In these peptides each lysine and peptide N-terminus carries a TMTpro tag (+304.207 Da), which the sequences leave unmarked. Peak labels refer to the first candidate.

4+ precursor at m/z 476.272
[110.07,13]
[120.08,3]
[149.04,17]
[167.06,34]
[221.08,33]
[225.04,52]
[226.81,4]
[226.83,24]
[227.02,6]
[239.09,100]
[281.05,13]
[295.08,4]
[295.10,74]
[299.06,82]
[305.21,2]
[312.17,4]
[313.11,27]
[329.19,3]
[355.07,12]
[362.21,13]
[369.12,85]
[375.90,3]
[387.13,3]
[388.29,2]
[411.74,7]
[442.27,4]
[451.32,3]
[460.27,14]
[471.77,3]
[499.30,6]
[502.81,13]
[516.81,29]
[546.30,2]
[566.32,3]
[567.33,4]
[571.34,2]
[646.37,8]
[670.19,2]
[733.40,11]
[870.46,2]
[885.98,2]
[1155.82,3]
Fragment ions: y3 +GPR = 329.19; y4 +I = 442.27; y5 +G = 499.30; y6 +F = 646.37; y7 +S = 733.40; y8 +H = 870.46; b3++ +RFD = 362.21; b4++ +V = 411.74; b5++ +P = 460.27; b6++ +L = 516.81; y3-NH3 = 312.17; precursor-H2O++++ = 471.77; immonium H = 110.07; immonium F = 120.08; whole tag = 305.21
Best candidate: RFDVPLHSFGIGPR [99%]
Modified residues: only the fixed ones
Monoisotopic mass: 1901.0596 Da
Cleavages seen: 9 of 13
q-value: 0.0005
From protein: Flagellar biosynthesis protein FlhF (flhF, Q6MI52)
Taxon: Bdellovibrio bacteriovorus
Observed mass: 1901.059 Da
Order not shown by the fragments: R1-D3, G12-R14

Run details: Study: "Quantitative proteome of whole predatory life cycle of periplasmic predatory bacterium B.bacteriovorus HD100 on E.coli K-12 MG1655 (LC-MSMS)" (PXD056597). Taxonomy: Bdellovibrio bacteriovorus HD100. Experimental condition: strain: HD100 and K-12 MG1655; material: cell pellet; genotype: wild type; medium: Ca/HEPES buffer. Enzyme used for proteolysis: trypsin. Recorded on Orbitrap Fusion Lumos.